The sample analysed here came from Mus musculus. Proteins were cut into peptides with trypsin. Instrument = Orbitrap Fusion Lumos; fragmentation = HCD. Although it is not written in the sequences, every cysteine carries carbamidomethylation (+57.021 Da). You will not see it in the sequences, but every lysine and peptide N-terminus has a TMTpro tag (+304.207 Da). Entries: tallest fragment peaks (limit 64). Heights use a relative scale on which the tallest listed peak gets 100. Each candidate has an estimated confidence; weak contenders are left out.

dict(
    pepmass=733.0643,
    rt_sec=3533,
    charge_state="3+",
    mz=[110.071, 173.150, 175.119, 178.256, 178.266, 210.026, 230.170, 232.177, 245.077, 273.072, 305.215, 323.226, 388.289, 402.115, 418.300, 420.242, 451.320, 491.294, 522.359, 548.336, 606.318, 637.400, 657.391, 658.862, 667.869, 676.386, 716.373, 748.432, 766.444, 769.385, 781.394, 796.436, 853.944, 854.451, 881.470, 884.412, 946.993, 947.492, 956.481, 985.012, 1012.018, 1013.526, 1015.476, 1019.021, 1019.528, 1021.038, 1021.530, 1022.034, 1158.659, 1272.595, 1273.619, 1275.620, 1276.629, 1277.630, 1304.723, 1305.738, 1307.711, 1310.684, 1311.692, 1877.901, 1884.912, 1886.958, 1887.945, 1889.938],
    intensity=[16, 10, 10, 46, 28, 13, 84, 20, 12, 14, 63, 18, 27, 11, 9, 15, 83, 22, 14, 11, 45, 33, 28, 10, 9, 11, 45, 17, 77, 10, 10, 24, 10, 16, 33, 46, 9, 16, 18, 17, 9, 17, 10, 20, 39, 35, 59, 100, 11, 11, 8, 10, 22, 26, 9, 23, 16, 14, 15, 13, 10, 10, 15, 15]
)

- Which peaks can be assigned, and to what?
  451.320 is y1, 637.400 is y2, 766.444 is y3, 881.470 is y4, 657.391 is y5++, 796.436 is y7++, 853.944 is y8++, 491.294 is b1, 606.318 is b2, 769.385 is b3, 884.412 is b4, 658.862 is b5++, 716.373 is b6++, 748.432 is y3-H2O, 305.215 is cleaved tag, 854.451 is y8++ M+1

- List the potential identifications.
  1. WDYDKN[Deamidated]EWK (prob. 99%)

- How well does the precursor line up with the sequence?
  Calculation gives m/z 733.0630, hence an error of +1.7 ppm.

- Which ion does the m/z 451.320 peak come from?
  Assignment for m/z 451.320: y1, i.e. the last residue (K), charge 1+.